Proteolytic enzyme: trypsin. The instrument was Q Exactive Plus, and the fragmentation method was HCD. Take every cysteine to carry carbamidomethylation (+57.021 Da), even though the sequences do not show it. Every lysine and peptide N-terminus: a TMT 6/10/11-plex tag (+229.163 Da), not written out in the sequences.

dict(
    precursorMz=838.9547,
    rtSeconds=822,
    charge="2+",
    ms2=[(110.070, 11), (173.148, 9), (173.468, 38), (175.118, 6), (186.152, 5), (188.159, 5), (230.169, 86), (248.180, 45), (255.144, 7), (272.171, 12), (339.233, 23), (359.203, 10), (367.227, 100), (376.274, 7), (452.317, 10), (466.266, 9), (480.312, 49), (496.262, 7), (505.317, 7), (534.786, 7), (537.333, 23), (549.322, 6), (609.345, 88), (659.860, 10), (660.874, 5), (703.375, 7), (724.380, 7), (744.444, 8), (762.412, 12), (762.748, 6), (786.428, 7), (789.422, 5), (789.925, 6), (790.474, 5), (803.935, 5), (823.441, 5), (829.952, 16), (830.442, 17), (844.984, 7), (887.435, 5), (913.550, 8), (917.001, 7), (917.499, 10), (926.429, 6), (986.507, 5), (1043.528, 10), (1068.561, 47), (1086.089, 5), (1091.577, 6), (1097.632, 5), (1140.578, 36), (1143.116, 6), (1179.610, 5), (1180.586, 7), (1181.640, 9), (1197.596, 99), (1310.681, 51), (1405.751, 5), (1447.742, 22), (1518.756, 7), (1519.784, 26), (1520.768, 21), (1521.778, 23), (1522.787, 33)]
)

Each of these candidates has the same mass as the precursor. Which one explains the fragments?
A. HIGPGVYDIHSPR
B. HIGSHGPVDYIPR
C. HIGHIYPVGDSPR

A, that is, HIGPGVYDIHSPR. Number of matched b and y ions: 21 for A, 11 for B and 12 for C.

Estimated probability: 0.99
Identified fragments:
imm. H: 110.070
y1: 175.118
cleaved tag: 230.169
y2-NH3: 255.144
y2: 272.171
a1: 339.233
y3: 359.203
b1: 367.227
a2: 452.317
b2: 480.312
y4: 496.262
b8 2+: 534.786
b3: 537.333
y5: 609.345
b10 2+: 659.860
b11 2+: 703.375
b6: 790.474
prec-H2O 2+: 829.952
prec-NH3 2+: 830.442
y7: 887.435
y8: 986.507
y9: 1043.528
b8: 1068.561
y10: 1140.578
b9: 1181.640
y11: 1197.596
y12: 1310.681
b11: 1405.751